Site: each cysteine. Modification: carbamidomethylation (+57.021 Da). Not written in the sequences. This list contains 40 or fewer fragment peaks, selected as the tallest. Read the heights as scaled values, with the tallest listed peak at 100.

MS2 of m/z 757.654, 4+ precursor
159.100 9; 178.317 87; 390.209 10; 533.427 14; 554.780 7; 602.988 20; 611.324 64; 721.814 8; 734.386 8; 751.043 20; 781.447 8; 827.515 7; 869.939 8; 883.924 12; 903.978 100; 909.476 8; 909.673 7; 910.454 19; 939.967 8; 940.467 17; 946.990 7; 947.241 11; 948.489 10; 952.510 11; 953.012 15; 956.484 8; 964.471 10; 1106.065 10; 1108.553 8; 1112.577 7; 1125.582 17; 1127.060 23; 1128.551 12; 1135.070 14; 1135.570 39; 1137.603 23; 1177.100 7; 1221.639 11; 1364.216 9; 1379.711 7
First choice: GLDHPWALAFLPDQQGFLVTELPGHLR (60%)
Precursor neutral mass: 3026.587 Da
Explained peaks: y16++ 903.978; b11++ 611.324; y16+++ 602.988; c10+ 1125.582; z17++ iso1 953.012; b11+ 1221.639; z17++ 952.510; z1+ 159.100; b10+ 1108.553; z24+++ 909.476; c21++ 1177.100; c20++ 1112.577; b10++ 554.780

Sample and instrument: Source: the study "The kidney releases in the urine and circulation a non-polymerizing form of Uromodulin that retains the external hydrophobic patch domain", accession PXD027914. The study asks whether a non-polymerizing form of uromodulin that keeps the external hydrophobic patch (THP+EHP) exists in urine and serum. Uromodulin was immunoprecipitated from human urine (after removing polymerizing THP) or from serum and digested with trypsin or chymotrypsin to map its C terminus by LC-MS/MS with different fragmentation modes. Recorded for this sample: organism: Homo sapiens; method: Orbitrap Fusion Lumos, trypsin digest, EThcD. Enzyme: trypsin. Frag. method: EThcD.